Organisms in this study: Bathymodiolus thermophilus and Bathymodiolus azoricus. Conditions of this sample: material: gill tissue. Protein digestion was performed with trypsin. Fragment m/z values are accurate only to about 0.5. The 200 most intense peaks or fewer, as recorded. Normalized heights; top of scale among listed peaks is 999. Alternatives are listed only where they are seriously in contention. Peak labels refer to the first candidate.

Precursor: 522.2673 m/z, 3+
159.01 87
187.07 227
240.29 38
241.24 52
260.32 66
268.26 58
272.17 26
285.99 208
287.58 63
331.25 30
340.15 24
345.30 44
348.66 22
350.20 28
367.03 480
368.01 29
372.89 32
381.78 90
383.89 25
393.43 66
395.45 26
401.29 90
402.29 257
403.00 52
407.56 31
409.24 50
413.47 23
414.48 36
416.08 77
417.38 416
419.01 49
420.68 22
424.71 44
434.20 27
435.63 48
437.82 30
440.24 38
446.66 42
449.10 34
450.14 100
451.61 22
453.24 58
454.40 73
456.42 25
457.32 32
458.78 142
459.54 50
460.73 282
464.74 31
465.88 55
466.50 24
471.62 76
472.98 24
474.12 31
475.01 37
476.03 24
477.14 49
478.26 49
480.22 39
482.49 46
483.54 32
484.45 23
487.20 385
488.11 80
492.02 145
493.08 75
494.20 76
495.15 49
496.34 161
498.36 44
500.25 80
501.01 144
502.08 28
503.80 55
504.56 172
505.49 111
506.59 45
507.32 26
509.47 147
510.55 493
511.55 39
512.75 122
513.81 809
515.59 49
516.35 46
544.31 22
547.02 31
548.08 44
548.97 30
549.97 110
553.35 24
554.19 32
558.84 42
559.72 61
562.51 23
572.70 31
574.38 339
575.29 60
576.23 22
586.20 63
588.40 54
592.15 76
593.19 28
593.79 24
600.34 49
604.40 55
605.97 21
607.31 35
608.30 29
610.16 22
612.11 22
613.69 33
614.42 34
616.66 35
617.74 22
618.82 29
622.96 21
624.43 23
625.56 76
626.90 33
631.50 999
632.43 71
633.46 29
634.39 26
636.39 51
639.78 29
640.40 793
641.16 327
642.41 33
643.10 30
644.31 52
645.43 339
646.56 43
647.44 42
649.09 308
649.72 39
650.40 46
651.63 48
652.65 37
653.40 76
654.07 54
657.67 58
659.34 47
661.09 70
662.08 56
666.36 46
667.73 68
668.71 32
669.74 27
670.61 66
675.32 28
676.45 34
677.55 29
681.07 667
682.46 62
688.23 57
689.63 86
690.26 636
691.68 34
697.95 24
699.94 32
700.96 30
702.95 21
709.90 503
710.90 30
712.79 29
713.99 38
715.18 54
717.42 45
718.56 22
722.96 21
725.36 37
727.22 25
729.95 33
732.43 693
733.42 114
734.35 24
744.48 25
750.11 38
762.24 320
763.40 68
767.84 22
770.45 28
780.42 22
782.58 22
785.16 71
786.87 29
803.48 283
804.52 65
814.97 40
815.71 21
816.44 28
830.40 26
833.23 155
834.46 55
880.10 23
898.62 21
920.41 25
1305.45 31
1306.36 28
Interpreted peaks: 331.25 y3 +ALK, 574.38 y5 +NE, 645.43 y6 +A, 732.43 y7 +S, 367.03 y7++, 803.48 y8 +A, 402.29 y8++, 458.78 y9++ +I, 640.40 y12++ +YAE, 690.26 y13++ +V, 187.07 b2 +DA, 285.99 b3 +V, 649.09 b6 +YAE, 762.24 b7 +I, 381.78 b7++, 833.23 b8 +A, 417.38 b8++, 920.41 b9 +S, 460.73 b9++, 496.34 b10++ +A, 709.90 b14++, 549.97 y11-H2O++, 487.20 b10-H2O++, 159.01 a2, 575.29 y5 13C, 646.56 y6 13C, 733.42 y7 13C, 763.40 b7 13C, 804.52 y8 13C
Putative peptide: DAVYAEIASANEALK
Conf.: near certain
Modifications: none
Monoisotopic mass: 1563.7781 Da
Precursor error: +1.3 ppm
Share of listed intensity explained: 42%
Bonds covered: 9 of 14
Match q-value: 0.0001
Neutral mass: 1563.780 Da